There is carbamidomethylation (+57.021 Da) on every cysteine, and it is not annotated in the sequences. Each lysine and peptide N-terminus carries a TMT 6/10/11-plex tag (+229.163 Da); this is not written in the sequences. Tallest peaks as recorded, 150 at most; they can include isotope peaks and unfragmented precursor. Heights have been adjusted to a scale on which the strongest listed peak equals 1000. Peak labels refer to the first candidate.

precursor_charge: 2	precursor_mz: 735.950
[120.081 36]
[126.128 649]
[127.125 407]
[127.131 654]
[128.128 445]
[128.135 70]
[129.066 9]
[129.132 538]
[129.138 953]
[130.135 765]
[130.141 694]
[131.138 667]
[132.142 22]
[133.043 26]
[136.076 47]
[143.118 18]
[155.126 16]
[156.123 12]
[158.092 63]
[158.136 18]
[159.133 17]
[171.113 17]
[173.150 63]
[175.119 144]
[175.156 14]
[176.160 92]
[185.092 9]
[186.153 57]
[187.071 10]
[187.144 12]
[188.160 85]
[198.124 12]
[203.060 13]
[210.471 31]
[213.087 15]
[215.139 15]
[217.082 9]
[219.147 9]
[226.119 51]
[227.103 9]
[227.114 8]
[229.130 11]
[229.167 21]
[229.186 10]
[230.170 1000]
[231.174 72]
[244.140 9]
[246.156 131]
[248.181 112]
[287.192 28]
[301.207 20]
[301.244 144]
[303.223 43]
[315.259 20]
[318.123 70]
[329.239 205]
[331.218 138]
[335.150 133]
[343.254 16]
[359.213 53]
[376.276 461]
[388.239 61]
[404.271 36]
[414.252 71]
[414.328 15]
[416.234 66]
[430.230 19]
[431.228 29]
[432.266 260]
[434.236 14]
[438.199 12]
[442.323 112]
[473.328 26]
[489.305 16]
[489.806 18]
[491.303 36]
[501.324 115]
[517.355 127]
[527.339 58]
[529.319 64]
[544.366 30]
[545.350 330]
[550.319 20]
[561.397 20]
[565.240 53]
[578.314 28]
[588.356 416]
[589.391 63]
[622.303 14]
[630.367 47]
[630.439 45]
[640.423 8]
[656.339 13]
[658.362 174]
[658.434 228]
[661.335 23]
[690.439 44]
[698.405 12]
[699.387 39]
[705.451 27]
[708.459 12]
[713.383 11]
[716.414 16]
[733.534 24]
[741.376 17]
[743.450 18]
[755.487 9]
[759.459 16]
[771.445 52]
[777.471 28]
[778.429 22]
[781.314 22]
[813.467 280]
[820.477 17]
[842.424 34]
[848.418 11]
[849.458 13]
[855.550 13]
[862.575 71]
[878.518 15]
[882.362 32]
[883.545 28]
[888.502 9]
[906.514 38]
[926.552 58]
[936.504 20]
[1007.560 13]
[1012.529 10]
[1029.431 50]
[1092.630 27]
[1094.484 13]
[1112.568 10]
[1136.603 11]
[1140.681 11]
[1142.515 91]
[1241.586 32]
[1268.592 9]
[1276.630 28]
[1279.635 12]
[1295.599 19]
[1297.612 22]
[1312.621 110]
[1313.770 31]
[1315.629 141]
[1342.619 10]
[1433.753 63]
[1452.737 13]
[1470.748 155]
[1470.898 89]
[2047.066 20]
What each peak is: 376.276 [y(1)], 491.303 [y(2)], 588.356 [y(3)], 716.414 [y(4)], 813.467 [y(5)], 926.552 [y(6)], 1140.681 [y(8)], 331.218 [b(1)], 432.266 [b(2)], 545.350 [b(3)], 658.434 [b(4)], 755.487 [b(5)], 883.545 [b(6)], 698.405 [y(4)-H2O], 699.387 [y(4)-NH3], 414.252 [b(2)-H2O], 527.339 [b(3)-H2O], 640.423 [b(4)-H2O], 303.223 [a(1)], 404.271 [a(2)], 517.355 [a(3)], 630.439 [a(4)], 855.550 [a(6)], 1470.898 [precursor], 438.199 [int. PQPD], 230.170 [whole tag], 126.128 [reporter ion], 127.125 [reporter ion], 127.131 [reporter ion], 128.128 [reporter ion], 128.135 [reporter ion], 129.132 [reporter ion], 129.138 [reporter ion], 130.135 [reporter ion], 130.141 [reporter ion], 131.138 [reporter ion], 132.142 [reporter ion iso1], 231.174 [whole tag iso1]
Likeliest peptide: TTIIPQPDK
How sure: 0.99
Modified residues: only the fixed ones
Elemental formula: C61[13C]8H117N13[15N]2O19
Monoisotopic mass: 1469.8859 Da
Bonds covered: 8 of 8
Order not shown by the fragments: none

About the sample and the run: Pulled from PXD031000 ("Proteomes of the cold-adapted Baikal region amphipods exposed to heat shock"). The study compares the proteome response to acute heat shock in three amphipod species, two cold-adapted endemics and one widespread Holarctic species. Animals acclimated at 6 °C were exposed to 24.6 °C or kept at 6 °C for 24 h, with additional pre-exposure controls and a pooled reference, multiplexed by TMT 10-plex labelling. The sample: organism: Eulimnogammarus cyaneus; material: whole body; mixed conditions: heat shock (24.6 °C, 24 h), control 6 °C before and after exposition, pooled reference. The proteins had been digested by trypsin. The peptides were measured on Q Exactive. Peaks come from MaxQuant's processed lists, in which most multiply charged fragments are given as 1+.